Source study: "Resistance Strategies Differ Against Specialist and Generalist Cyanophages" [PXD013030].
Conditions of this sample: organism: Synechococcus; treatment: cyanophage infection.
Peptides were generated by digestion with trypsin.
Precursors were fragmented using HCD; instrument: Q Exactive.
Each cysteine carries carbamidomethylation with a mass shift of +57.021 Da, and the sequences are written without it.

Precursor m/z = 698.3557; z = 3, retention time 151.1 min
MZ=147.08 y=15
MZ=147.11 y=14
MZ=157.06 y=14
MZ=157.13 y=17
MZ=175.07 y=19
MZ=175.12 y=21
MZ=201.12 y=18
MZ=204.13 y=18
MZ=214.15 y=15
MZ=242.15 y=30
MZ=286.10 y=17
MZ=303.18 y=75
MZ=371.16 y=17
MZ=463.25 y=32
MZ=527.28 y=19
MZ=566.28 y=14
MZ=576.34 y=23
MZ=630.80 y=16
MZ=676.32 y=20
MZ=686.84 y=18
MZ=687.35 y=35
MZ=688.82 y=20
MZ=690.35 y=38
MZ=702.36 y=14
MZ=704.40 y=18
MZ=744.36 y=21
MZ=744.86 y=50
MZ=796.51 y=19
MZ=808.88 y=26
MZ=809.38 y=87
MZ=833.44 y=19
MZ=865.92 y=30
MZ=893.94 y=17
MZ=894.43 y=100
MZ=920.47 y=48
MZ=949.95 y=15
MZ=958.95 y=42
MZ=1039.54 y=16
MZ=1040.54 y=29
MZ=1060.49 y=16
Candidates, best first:
- LGEQVYPASDLSEQISTAGK (90%)
Formula: C90H145N23O34; Calculated monoisotopic mass: 2092.0324 Da; Cleavages seen: 10 of 19; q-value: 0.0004; Residues the ladder does not order: L1-V5, P7-D10, S16-A18
Fragment matches: y1+ at 147.11 | y2+ at 204.13 | y5+ at 463.25 | y6+ at 576.34 | y7+ at 704.40 | y8+ at 833.44 | y9+ at 920.47 | y14++ at 702.36 | b5+ at 527.28 | b6+ at 690.35 | b10+ at 1060.49 | y11-NH3++ at 566.28 | internal PASD at 371.16